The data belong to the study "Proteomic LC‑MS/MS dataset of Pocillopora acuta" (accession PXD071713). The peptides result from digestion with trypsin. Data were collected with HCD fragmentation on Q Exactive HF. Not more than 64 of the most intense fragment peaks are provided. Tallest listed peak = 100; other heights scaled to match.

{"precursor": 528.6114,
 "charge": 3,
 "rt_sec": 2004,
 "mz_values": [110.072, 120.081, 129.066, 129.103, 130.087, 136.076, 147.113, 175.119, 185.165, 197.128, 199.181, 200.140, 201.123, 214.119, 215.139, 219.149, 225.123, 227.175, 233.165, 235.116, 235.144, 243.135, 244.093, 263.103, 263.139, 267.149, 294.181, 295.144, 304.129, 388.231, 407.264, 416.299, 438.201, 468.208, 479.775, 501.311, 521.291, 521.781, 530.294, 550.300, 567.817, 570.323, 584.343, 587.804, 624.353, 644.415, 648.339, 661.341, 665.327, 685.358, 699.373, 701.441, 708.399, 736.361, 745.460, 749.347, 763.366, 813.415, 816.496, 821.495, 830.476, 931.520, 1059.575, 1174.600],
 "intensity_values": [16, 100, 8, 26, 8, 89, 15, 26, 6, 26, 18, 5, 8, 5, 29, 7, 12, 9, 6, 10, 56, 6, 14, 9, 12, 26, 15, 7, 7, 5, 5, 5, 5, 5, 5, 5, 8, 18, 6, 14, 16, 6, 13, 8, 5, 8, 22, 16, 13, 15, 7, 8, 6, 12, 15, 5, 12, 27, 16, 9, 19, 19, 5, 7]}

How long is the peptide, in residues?
Number of residues: 13.

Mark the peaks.
| m/z | ion |
|---|---|
| 175.119 | y(1) +R |
| 416.299 | y(3) +LK |
| 644.415 | y(5) +DL |
| 745.460 | y(6) +T |
| 816.496 | y(7) +A |
| 931.520 | y(8) +D |
| 1059.575 | y(9) +Q |
| 530.294 | y(9)(2+) |
| 1174.600 | y(10) +D |
| 587.804 | y(10)(2+) |
| 661.341 | y(11)(2+) +F |
| 263.139 | b(2) +YV |
| 200.140 | y(3)-NH3(2+) |
| 521.291 | y(9)-H2O(2+) |
| 521.781 | y(9)-NH3(2+) |
| 235.144 | a(2) |
| 199.181 | int. LL-CO |
| 227.175 | int. LL |
| 244.093 | int. DQ |
| 263.103 | int. FD |
| 120.081 | imm. F |
| 136.076 | imm. Y |

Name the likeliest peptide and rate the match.
YVFDQDATDLLKR, probability 90%
Probable second peptide in the scan: TKDFEQVADFIDR, 3+, precursor 528.60. Ions: y(4) 550.300, y(5) 665.327, y(6) 736.361, b(6) 749.347